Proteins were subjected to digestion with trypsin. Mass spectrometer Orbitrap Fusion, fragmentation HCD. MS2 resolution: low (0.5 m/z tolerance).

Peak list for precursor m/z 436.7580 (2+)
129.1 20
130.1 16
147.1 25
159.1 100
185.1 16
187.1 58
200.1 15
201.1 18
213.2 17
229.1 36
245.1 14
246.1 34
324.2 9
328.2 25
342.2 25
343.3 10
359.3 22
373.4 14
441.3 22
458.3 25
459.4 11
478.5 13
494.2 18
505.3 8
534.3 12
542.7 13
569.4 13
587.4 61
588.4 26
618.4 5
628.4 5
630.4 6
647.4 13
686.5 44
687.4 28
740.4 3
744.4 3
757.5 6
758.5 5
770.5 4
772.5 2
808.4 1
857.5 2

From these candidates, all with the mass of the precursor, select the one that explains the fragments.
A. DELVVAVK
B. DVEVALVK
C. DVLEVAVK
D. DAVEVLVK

D, peptide DAVEVLVK. Matched b and y ions by option: 5 for A, 4 for B, 4 for C and 9 for D.

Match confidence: 99%
Labelled peaks:
* 129.1 = y1-H2O
* 147.1 = y1
* 159.1 = a2
* 187.1 = b2
* 229.1 = y2-NH3
* 246.1 = y2
* 342.2 = y3-NH3
* 359.3 = y3
* 441.3 = y4-NH3
* 458.3 = y4
* 459.4 = y4 iso1
* 569.4 = y5-H2O
* 587.4 = y5
* 588.4 = y5 iso1
* 686.5 = y6
* 740.4 = y7-NH3
* 757.5 = y7